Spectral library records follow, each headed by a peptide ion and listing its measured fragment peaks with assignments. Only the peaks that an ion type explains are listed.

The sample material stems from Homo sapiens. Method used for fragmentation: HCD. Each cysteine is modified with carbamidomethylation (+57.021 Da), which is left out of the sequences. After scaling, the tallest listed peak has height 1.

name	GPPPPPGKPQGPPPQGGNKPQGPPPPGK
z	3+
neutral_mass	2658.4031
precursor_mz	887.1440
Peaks
127.087|0.82 a2
129.102|0.04 y1-H2O
155.082|0.94 b2
167.118|0.04 int(PP-CO)
195.113|0.11 int(PP)
224.140|0.05 a3
226.119|0.04 int(PQ)
252.135|0.37 b3
283.177|0.05 y3-H2O
301.188|0.05 y3
349.187|0.17 b4
380.230|0.12 y4-H2O
398.240|0.12 y4
446.240|0.04 b5
477.284|0.07 int(PPPGK)
495.293|0.10 y5
574.336|0.09 int(PPPPGK)
592.346|0.12 y6
649.367|0.09 y7
776.916|0.07 y16++
777.418|0.09 y8
803.432|0.16 y25+++
825.444|0.08 y17++
835.784|0.39 y26+++
853.949|0.04 y18++
854.455|0.05 y18++ M+1
874.479|0.25 y9
953.518|0.05 b10
966.511|0.16 y20++
1006.028|0.06 b21++
1059.059|0.05 y22++
1107.594|0.19 b12
1147.613|0.08 y24-NH3++
1156.120|0.82 y24++
1196.132|0.07 y25-NH3++
1204.646|1.00 b13
1230.657|0.09 y13
1244.664|0.05 y26-NH3++
1253.173|0.81 y26++
1455.776|0.08 y15
1552.816|0.06 y16
1649.870|0.03 y17
Estimated confidence: 0.99